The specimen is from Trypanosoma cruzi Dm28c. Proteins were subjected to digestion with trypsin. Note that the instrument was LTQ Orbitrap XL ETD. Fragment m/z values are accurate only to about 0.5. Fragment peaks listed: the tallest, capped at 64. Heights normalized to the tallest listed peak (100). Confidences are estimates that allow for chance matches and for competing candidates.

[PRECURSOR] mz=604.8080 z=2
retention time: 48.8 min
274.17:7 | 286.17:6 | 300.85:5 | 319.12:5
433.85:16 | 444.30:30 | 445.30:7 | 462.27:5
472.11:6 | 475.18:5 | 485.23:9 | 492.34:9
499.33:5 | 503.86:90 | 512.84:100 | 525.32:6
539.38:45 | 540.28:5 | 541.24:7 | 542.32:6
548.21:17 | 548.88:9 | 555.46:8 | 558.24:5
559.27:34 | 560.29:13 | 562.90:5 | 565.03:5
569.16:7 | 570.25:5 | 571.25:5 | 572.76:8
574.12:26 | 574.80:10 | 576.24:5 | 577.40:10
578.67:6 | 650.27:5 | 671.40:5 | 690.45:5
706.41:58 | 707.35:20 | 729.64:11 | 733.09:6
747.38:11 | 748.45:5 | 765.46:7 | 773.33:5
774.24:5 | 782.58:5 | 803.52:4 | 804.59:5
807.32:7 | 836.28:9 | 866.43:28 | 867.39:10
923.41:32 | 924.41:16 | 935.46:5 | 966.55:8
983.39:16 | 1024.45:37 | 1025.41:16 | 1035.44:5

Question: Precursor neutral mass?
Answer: From (m/z − 1.00728) × 2 we get 1207.601 Da.

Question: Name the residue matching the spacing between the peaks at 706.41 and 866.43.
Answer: The residue mass of cysteine (C) with carbamidomethylation is 160.03, which matches the gap of 160.02.

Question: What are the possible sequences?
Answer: IATGC[+57.0215]FDGLVR - 0.99

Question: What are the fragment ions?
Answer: 512.84: y9++, 503.86: y9-H2O++, 706.41: y6+, 539.38: y10-H2O++, 1024.45: y9+, 559.27: y5+, 923.41: y8+, 444.30: y4+, 866.43: y7+, 707.35: y6+ isotope, 548.21: y10++, 433.85: y7++, 924.41: y8+ isotope, 1025.41: y9+ isotope, 560.29: y5+ isotope, 747.38: b7-H2O+, 867.39: y7+ isotope, 485.23: b5-H2O+, 445.30: y4+ isotope, 541.24: y5-H2O+, 274.17: y2+, 765.46: b7+, 286.17: b3+, 475.18: a5+, 935.46: b9+, 748.45: b7-H2O+ isotope, 650.27: b6+, 462.27: y8++

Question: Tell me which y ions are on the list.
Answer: y2, y4, y5, y6, y7, y8, y9 and y10.